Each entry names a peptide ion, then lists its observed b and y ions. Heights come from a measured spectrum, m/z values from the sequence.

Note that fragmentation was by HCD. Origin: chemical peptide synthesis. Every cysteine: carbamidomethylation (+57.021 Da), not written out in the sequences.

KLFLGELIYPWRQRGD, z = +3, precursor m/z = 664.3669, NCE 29
* [242.186,12] b2
* [389.255,6] b3
* [457.733,2] y7++
* [502.339,6] b4
* [539.265,3] y8++
* [595.807,4] y9++
* [652.349,12] y10++
* [688.403,2] b6
* [716.870,6] y11++
* [745.381,52] y12++
* [801.487,1] b7
* [801.923,35] y13++
* [875.457,100] y14++
* [931.999,49] y15++

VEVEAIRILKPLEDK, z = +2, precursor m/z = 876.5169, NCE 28
* [601.319,100] y5
* [729.414,17] y6
* [762.461,33] y13++
* [803.464,67] b14++
* [1023.620,33] b9
* [1151.715,100] b10

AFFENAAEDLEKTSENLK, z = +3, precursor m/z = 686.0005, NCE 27
* [147.113,3] y1
* [219.113,20] b2
* [260.197,1] y2
* [366.181,5] b3
* [374.240,1] y3
* [495.224,1] b4
* [531.295,1] y9++
* [588.809,3] y10++
* [590.314,2] y5
* [609.267,1] b5
* [653.330,5] y11++
* [688.849,22] y12++
* [691.362,4] y6
* [724.367,17] y13++
* [781.389,50] y14++
* [819.457,3] y7
* [845.910,51] y15++
* [919.444,100] y16++
* [948.500,3] y8
* [992.979,2] y17++
* [1061.584,2] y9
* [1176.611,2] y10
* [1305.653,3] y11
* [1376.690,2] y12

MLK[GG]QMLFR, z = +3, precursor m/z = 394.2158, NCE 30
* [175.119,45] y1
* [218.139,11] y3++
* [245.132,16] b2
* [322.187,89] y2
* [435.271,100] y3
* [468.758,7] y6++
* [487.270,13] b3
* [525.300,14] y7++
* [566.312,71] y4
* [615.328,9] b4
* [694.370,42] y5

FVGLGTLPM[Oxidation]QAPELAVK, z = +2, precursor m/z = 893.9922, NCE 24
* [147.113,4] y1
* [246.181,5] y2
* [247.144,5] b2
* [304.166,12] b3
* [317.218,6] y3
* [417.250,7] b4
* [430.302,3] y4
* [474.271,4] b5
* [550.294,15] y10++
* [575.319,10] b6
* [606.836,4] y11++
* [656.398,20] y6
* [685.871,4] y13++
* [688.403,25] b7
* [727.435,7] y7
* [742.413,5] y14++
* [770.924,20] y15++
* [820.458,2] y16++
* [855.493,2] y8
* [1002.529,2] y9
* [1060.550,1] b10
* [1099.582,100] y10
* [1131.587,5] b11
* [1212.666,11] y11
* [1313.713,5] y12
* [1370.735,14] y13
* [1470.766,1] b14
* [1540.840,2] y15
* [1541.803,3] b15

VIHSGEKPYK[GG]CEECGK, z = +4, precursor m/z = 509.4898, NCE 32
* [147.113,24] y1
* [204.134,32] y2
* [213.160,16] b2
* [350.219,35] b3
* [364.165,36] y3
* [493.208,36] y4
* [506.267,15] b9++
* [608.266,100] y14+++
* [622.250,33] y5
* [623.315,24] b6
* [642.771,43] y9++
* [645.961,14] y15+++
* [706.818,8] y10++
* [782.281,37] y6
* [799.851,18] y12++
* [843.367,53] y13++
* [1284.535,9] y9

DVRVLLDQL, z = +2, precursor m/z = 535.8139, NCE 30
* [132.102,22] y1
* [215.103,5] b2
* [260.160,9] y2
* [292.182,4] b5++
* [348.724,3] b6++
* [371.204,10] b3
* [375.187,6] y3
* [406.237,9] b7++
* [470.272,18] b4
* [583.356,77] b5
* [696.440,100] b6
* [811.467,88] b7
* [856.525,5] y7
* [939.526,46] b8

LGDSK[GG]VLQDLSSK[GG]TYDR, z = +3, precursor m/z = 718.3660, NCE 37
* [171.113,11] b2
* [175.119,53] y1
* [286.140,12] b3
* [290.146,9] y2
* [373.172,5] b4
* [398.701,5] y5++
* [442.217,4] y6++
* [453.209,21] y3
* [485.733,2] y7++
* [554.257,62] y4
* [615.310,12] b5
* [714.378,27] b6
* [796.395,24] y5
* [827.462,12] b7
* [883.427,52] y6
* [955.521,3] b8
* [970.459,100] y7
* [1070.548,7] b9
* [1083.543,30] y8
* [1198.570,38] y9
* [1326.628,14] y10
* [1439.713,17] y11
* [1538.781,5] y12

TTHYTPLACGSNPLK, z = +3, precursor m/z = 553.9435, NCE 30
* [147.113,19] y1
* [260.197,19] y2
* [302.640,2] b5++
* [340.162,11] b3
* [351.166,50] b6++
* [357.250,40] y3
* [388.192,37] y7++
* [407.708,13] b7++
* [423.711,7] y8++
* [443.227,13] b8++
* [471.293,7] y4
* [503.225,18] b4
* [523.242,1] b9++
* [528.779,9] y10++
* [558.325,11] y5
* [604.273,50] b5
* [615.346,95] y6
* [701.325,12] b6
* [729.364,2] y13++
* [775.377,100] y7
* [814.409,33] b7
* [846.414,80] y8
* [885.446,19] b8
* [959.498,5] y9

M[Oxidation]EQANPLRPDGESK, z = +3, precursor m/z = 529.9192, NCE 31
* [147.113,17] y1
* [234.145,60] y2
* [277.085,19] b2
* [394.698,4] y7++
* [405.144,16] b3
* [420.209,21] y4
* [451.241,4] y8++
* [476.181,3] b4
* [478.735,2] b8++
* [499.767,100] y9++
* [535.236,2] y5
* [556.788,37] y10++
* [590.224,2] b5
* [592.307,75] y11++
* [632.289,26] y6
* [656.336,57] y12++
* [720.857,22] y13++
* [788.390,4] y7
* [901.474,3] y8
* [956.462,2] b8
* [998.527,21] y9
* [1112.569,7] y10
* [1183.607,3] y11

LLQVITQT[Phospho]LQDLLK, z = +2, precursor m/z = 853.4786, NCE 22
* [147.113,24] y1
* [227.175,12] b2
* [260.197,29] y2
* [355.234,47] b3
* [373.281,17] y3
* [454.302,56] b4
* [488.308,66] y4
* [567.386,41] b5
* [616.366,38] y5
* [729.451,35] y6
* [740.395,100] y12++
* [796.493,11] b7
* [796.937,10] y13++
* [977.507,13] b8
* [1090.591,12] b9
* [1139.571,48] y9
* [1218.649,26] b10
* [1252.655,32] y10
* [1333.676,16] b11
* [1351.723,35] y11
* [1446.760,23] b12
* [1559.844,9] b13